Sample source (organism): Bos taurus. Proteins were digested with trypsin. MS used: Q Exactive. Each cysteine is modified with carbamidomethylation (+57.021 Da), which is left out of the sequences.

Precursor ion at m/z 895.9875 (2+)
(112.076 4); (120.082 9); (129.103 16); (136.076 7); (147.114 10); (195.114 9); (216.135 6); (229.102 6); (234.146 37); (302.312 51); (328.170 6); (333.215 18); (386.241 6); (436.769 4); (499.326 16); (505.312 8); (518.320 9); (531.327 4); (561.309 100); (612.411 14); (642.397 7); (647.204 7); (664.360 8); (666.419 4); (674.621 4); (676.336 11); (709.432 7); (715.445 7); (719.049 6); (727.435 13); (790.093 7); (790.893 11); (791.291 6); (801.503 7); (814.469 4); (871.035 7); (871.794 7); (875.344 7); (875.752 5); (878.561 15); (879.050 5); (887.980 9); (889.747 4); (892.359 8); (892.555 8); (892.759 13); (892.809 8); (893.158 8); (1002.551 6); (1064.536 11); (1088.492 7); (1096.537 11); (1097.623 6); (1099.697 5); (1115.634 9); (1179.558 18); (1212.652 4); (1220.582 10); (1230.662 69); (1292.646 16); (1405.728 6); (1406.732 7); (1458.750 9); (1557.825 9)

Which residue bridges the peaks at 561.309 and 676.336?
The two peaks differ by 115.027; this matches aspartate (D), residue mass 115.027.

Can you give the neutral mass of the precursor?
The expression (m/z − 1.00728) × 2 evaluates to 1789.960 Da.

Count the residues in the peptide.
It has 17 residues.

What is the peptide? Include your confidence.
KGSLLIDSSTIDPMVSK
Chance of being right: 99%

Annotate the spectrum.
{"y1-H2O": 129.103, "y1": 147.114, "y2-H2O": 216.135, "internal PM": 229.102, "y2": 234.146, "internal PMV": 328.170, "y3": 333.215, "b4": 386.241, "b5": 499.326, "y5": 561.309, "b6": 612.411, "b13 2+": 664.360, "y6": 676.336, "b7-H2O": 709.432, "b7": 727.435, "b8": 814.469, "b10": 1002.551, "y10": 1064.536, "b11-H2O": 1097.623, "b11": 1115.634, "y11": 1179.558, "b12-H2O": 1212.652, "b12": 1230.662, "y12": 1292.646, "y13": 1405.728, "y13 iso1": 1406.732, "b14": 1458.750, "b15": 1557.825}